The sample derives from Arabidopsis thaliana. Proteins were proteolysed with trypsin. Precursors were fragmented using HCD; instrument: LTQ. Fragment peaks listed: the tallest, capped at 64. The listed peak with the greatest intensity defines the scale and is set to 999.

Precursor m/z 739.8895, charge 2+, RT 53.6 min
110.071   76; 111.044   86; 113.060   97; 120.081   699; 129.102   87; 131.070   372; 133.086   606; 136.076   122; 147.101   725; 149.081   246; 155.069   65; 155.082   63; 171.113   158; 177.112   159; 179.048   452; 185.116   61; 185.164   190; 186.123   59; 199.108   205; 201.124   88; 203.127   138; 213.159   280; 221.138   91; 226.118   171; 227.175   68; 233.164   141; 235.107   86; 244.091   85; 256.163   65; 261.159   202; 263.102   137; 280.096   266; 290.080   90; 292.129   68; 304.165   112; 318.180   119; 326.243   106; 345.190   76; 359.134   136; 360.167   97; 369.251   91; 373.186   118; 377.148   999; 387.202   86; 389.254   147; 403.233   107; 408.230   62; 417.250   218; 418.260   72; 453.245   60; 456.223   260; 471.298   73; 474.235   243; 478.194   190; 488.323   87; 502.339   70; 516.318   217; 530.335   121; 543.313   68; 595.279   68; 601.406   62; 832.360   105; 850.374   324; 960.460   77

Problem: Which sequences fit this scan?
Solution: VILFGVPGAFTPTC[Carbamidomethyl]
Confidence in the match: 99%
Also possible: -

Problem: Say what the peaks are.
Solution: 120.081 immonium F, 179.048 y1, 185.164 a2, 213.159 b2, 226.118 int. PGA, 280.096 y2, 304.165 int. FGV, 318.180 int. LFG, 326.243 b3, 359.134 y3-H2O, 373.186 int. PGAF, 377.148 y3, 417.250 int. LFGV, 474.235 int. PGAFT, 478.194 y4, 502.339 a5, 530.335 b5, 832.360 y8-H2O, 850.374 y8

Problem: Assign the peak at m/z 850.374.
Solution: m/z 850.374 corresponds to y8, i.e. the last 8 residues (PGAFTPTC), charge 1+.

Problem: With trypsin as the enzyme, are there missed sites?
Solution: None.

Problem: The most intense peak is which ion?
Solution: It is y3 at m/z 377.148: the last 3 residues (PTC), charge 1+.